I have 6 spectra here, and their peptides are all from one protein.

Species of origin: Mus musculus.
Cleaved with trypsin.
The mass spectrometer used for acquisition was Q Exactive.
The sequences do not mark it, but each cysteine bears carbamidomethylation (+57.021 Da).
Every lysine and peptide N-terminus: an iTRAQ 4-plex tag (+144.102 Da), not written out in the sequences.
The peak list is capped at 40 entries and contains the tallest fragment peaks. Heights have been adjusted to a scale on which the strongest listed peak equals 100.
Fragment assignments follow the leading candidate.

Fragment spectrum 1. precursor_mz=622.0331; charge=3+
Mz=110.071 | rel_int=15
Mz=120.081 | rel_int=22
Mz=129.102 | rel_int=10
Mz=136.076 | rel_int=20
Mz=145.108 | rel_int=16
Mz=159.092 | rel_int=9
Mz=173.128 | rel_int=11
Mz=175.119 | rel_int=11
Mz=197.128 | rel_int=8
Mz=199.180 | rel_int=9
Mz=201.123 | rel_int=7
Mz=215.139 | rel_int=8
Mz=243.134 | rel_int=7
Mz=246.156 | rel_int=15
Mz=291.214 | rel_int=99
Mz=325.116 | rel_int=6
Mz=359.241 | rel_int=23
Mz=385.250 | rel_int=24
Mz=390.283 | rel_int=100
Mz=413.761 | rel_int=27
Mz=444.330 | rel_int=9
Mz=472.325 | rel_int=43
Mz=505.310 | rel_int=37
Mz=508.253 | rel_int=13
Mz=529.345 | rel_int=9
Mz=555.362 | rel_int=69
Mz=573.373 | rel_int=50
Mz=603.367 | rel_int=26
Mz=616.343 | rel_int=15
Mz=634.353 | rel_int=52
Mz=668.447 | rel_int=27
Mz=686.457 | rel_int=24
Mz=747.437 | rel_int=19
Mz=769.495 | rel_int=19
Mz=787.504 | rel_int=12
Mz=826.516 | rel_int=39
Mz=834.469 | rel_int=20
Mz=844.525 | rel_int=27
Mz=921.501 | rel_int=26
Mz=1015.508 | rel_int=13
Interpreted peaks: y1 +K at 291.214; y2 +V at 390.283; y3 +D at 505.310; y4 +E at 634.353; y5 +L at 747.437; y6 +S at 834.469; y7 +S at 921.501; b1 +T at 246.156; b2 +I at 359.241; b3 +L at 472.325; b4 +T at 573.373; b5 +L at 686.457; b6 +T at 787.504; b7 +G at 844.525; y4-H2O at 616.343; b4-H2O at 555.362; b5-H2O at 668.447; b6-H2O at 769.495; b7-H2O at 826.516; a3 at 444.330; int SL-CO at 173.128; int LT-H2O at 197.128; int SL at 201.123; int LT at 215.139; int LE at 243.134; tag ion at 145.108
ID: TILTLTGVSSLEDVK
Probability: 0.99
Close rivals: none

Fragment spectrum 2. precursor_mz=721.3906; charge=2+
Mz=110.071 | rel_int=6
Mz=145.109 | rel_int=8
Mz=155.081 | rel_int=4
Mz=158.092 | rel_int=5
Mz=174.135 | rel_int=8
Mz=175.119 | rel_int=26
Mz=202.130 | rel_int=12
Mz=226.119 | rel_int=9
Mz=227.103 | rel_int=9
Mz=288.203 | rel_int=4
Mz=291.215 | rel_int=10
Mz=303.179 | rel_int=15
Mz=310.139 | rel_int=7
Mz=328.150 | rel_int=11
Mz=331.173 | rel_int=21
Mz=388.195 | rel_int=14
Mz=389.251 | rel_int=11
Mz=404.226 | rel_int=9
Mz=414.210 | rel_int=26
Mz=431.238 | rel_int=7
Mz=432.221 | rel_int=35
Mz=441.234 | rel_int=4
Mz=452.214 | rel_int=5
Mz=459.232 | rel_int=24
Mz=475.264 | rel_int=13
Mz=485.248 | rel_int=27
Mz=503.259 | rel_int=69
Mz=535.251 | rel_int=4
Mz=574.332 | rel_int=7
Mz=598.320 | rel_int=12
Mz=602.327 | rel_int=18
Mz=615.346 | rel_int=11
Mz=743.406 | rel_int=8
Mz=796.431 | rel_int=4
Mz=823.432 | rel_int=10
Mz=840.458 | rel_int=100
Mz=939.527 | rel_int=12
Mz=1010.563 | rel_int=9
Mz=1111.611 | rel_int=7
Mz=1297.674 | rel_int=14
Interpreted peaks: y1 +R at 175.119; y2 +L at 288.203; y3 +T at 389.251; y5 +PE at 615.346; y7 +GA at 743.406; y8 +P at 840.458; y9 +V at 939.527; y10 +A at 1010.563; y11 +T at 1111.611; b1 +G at 202.130; b2 +E at 331.173; b3 +T at 432.221; b4 +A at 503.259; b5 +V at 602.327; y1-NH3 at 158.092; y5-NH3 at 598.320; y8-NH3 at 823.432; b3-H2O at 414.210; b4-H2O at 485.248; a1 at 174.135; a2 at 303.179; a3 at 404.226; a4 at 475.264; a5 at 574.332; int PG at 155.081; int PGA at 226.119; int PE at 227.103; int PET-H2O at 310.139; int PET at 328.150; int PETL at 441.234; int PGAPE at 452.214; tag ion at 145.109
ID: GETAVPGAPETLR
Probability: 0.99
Close rivals: none

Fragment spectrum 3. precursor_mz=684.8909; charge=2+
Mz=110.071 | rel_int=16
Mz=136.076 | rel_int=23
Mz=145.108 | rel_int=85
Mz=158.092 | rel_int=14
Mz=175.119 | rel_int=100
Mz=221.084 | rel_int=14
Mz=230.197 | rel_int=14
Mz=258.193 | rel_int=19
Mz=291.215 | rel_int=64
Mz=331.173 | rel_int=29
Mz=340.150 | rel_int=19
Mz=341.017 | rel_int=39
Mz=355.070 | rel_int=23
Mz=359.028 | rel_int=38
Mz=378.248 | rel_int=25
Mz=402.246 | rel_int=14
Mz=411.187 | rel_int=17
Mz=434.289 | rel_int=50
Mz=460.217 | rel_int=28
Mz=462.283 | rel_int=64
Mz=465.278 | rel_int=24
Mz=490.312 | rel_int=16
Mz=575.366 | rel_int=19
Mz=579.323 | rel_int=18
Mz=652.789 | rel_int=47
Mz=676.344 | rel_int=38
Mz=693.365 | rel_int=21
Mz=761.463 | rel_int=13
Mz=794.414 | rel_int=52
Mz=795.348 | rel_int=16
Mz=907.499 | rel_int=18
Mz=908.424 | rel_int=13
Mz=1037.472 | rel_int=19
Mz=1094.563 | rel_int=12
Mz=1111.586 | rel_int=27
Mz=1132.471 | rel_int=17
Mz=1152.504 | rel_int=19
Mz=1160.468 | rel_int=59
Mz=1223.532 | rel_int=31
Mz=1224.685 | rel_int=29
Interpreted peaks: y1 +K at 291.215; y2 +S at 378.248; y3 +S at 465.278; y4 +N at 579.323; y5 +N at 693.365; y6 +T at 794.414; y7 +I at 907.499; y9 +GF at 1111.586; b1 +L at 258.193; b3 +GF at 462.283; b4 +I at 575.366; y5-NH3 at 676.344; y9-NH3 at 1094.563; a1 at 230.197; a3 at 434.289; tag ion at 145.108
ID: LGFITNNSSK
Probability: 0.99
Close rivals: none

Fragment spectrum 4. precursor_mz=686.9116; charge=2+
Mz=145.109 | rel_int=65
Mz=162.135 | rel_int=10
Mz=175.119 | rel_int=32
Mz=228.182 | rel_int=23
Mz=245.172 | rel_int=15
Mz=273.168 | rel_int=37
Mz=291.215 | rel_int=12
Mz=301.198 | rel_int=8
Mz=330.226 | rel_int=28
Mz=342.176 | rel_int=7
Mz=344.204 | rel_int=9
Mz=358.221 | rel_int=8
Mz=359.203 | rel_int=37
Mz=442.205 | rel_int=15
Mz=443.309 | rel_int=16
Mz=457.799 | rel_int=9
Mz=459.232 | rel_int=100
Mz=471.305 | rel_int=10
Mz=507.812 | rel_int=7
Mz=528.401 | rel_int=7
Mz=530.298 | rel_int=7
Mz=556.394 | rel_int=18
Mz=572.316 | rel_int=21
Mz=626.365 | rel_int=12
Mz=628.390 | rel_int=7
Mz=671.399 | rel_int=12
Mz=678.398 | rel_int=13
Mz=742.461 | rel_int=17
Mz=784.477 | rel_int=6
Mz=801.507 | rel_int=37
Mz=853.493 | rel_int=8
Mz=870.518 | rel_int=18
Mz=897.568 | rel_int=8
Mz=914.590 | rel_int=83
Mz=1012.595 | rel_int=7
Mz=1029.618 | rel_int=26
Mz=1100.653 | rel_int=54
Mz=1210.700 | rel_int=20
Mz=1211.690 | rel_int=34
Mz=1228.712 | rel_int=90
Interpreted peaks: y1 +R at 175.119; y3 +PS at 359.203; y6 +IGK at 801.507; y7 +I at 914.590; y7(2+) at 457.799; y8 +D at 1029.618; y9 +A at 1100.653; b1 +Q at 273.168; b2 +A at 344.204; b3 +D at 459.232; b4 +I at 572.316; b7(2+) +IGK at 507.812; y3-NH3 at 342.176; y5-NH3 at 671.399; y6-NH3 at 784.477; y7-NH3 at 897.568; y8-NH3 at 1012.595; b3-NH3 at 442.205; a1 at 245.172; parent-NH3(2+) at 678.398; int GK at 330.226; int IGK at 443.309; int IIGK at 556.394; tag ion at 145.109
ID: QADIIGKPSR
Probability: 0.99
Close rivals: none

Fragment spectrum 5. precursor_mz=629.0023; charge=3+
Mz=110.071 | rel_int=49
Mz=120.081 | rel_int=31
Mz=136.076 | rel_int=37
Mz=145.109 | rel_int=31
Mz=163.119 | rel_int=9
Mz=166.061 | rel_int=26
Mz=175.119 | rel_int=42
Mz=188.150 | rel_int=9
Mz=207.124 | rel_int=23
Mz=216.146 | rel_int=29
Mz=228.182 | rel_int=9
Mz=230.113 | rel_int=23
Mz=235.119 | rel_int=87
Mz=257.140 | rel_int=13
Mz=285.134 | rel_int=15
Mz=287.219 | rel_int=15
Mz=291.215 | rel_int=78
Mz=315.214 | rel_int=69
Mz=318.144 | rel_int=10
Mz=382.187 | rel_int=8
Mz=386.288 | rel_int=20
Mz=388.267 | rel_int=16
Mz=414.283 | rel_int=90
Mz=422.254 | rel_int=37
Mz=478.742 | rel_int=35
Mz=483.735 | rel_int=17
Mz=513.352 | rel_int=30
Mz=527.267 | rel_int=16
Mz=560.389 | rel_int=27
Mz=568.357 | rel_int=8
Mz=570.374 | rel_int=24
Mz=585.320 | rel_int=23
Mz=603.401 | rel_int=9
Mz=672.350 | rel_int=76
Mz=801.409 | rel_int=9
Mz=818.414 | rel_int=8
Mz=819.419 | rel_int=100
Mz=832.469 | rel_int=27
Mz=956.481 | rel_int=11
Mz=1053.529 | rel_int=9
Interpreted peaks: y1 +K at 291.215; y2 +M at 422.254; y3 +Y at 585.320; y4 +S at 672.350; y5 +F at 819.419; y6 +H at 956.481; y6(2+) at 478.742; y7 +P at 1053.529; y7(2+) at 527.267; b1 +A at 216.146; b2 +V at 315.214; b3 +V at 414.283; b4 +V at 513.352; b5 +G at 570.374; b7 +FD at 832.469; y5-H2O at 801.409; a1 at 188.150; a2 at 287.219; a3 at 386.288; int PH-CO at 207.124; int PH at 235.119; int HF-CO at 257.140; int HF at 285.134; int PHF at 382.187; imm(H) at 110.071; imm(F) at 120.081; imm(Y) at 136.076; tag ion at 145.109
ID: AVVVGFDPHFSYMK
Probability: 0.99
Close rivals: none

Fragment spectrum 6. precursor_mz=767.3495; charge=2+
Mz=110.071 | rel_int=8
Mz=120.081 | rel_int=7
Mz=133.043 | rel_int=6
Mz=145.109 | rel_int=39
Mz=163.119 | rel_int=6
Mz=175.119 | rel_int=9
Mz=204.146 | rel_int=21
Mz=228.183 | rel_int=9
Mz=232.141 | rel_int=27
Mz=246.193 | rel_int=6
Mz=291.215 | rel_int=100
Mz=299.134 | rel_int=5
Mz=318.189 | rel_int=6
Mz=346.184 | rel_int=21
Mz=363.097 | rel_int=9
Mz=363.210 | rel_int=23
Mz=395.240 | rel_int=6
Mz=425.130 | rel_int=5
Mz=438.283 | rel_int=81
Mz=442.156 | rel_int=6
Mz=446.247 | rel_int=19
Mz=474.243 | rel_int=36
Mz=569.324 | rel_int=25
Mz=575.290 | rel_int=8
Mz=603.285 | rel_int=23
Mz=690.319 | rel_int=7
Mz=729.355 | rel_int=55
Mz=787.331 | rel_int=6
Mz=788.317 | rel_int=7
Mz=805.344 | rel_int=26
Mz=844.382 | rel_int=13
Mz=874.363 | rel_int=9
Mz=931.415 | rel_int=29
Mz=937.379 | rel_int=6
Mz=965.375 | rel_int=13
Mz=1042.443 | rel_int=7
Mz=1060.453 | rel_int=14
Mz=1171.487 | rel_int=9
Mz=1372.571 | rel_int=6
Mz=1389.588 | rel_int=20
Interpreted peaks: y1 +K at 291.215; y2 +F at 438.283; y3 +M at 569.324; y4 +C at 729.355; y5 +D at 844.382; y6 +S at 931.415; y7 +E at 1060.453; b1 +S at 232.141; b2 +N at 346.184; b3 +Q at 474.243; b4 +E at 603.285; b5 +S at 690.319; b6 +D at 805.344; b7 +C at 965.375; y7-H2O at 1042.443; y8-NH3 at 1171.487; b6-H2O at 787.331; b6-NH3 at 788.317; a1 at 204.146; a2 at 318.189; a3 at 446.247; a4 at 575.290; a7 at 937.379; int SDC at 363.097; imm(F) at 120.081; imm(C(cam)) at 133.043; tag ion at 145.109
ID: SNQESDCMFK
Probability: 0.99
Close rivals: none

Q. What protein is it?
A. Glycerol-3-phosphate phosphatase (Pgp, Q8CHP8).

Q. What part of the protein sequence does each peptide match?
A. GETAVPGAPETLR (42-54), LGFITNNSSK (63-72), AVVVGFDPHFSYMK (167-180), QADIIGKPSR (229-238), TILTLTGVSSLEDVK (276-290), SNQESDCMFK (291-300).

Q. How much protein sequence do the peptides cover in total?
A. They account for 72 of the protein's 321 residues (22%).